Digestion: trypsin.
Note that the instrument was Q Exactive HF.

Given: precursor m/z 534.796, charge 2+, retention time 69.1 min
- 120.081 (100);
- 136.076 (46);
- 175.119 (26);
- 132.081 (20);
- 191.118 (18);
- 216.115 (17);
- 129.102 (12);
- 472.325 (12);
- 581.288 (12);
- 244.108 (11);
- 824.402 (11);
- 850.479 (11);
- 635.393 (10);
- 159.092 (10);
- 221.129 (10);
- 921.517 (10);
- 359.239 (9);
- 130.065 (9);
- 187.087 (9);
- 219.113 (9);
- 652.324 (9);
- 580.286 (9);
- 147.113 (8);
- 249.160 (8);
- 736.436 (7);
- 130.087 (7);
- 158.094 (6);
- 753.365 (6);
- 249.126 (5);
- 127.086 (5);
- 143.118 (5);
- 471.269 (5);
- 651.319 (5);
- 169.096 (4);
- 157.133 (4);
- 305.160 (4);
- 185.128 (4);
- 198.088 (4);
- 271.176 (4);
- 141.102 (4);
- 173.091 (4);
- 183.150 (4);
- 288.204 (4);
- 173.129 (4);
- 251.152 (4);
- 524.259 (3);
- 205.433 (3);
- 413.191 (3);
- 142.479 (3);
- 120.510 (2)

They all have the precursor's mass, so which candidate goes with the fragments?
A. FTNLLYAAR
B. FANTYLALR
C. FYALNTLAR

Candidate B. Matched b and y ions per candidate: 3 for A, 9 for B and 3 for C.

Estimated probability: 99%
Identified fragments: 175.12 -> y1, 288.20 -> y2, 359.24 -> y3, 472.33 -> y4, 635.39 -> y5, 736.44 -> y6, 850.48 -> y7, 921.52 -> y8, 219.11 -> b2, 158.09 -> y1-NH3, 271.18 -> y2-NH3, 191.12 -> a2, 305.16 -> a3, 157.13 -> int LA-CO, 185.13 -> int LA, 120.08 -> immonium F, 136.08 -> immonium Y